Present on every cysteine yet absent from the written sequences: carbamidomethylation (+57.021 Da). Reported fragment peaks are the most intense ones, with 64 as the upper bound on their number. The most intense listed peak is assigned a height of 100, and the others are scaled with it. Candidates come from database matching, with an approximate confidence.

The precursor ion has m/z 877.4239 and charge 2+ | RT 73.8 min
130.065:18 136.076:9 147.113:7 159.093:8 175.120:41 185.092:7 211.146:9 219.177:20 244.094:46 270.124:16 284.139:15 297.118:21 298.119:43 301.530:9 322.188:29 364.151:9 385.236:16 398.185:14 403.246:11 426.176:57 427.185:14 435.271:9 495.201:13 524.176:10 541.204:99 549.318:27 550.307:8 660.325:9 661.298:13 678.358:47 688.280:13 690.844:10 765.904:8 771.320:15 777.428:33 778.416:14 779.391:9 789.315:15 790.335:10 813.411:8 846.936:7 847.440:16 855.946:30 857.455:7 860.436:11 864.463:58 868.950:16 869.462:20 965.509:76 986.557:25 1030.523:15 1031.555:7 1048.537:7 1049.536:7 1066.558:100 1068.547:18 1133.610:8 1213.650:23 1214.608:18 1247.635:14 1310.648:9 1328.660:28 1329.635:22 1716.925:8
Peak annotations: y1 175.120 | y2 322.188 | y3 435.271 | y4 549.318 | y5 678.358 | y6 777.428 | y7 864.463 | y8 965.509 | y9 1066.558 | y11 1328.660 | b2 298.119 | b3 426.176 | b4 541.204 | b5 688.280 | b6 789.315 | y7-NH3 847.440 | y9-H2O 1048.537 | y9-NH3 1049.536 | y11-H2O 1310.648 | b4-NH3 524.176 | b6-H2O 771.320 | a2 270.124 | a3 398.185 | internal QD 244.094 | internal DFT 364.151 | imm. W 159.093
What it could be:
* [-17.0265]-QWQDFTTSVENLFR, confident
Monoisotopic mass: 1752.8107 Da
Error: +12.8 ppm
Intensity explained: 62%
Bonds covered: 12 of 13
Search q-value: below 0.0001

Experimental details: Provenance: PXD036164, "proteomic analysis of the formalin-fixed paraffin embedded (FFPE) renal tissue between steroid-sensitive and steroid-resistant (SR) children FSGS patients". Source organism: Homo sapiens. The proteins had been digested by trypsin. Instrument: Q Exactive HF; fragmentation: HCD.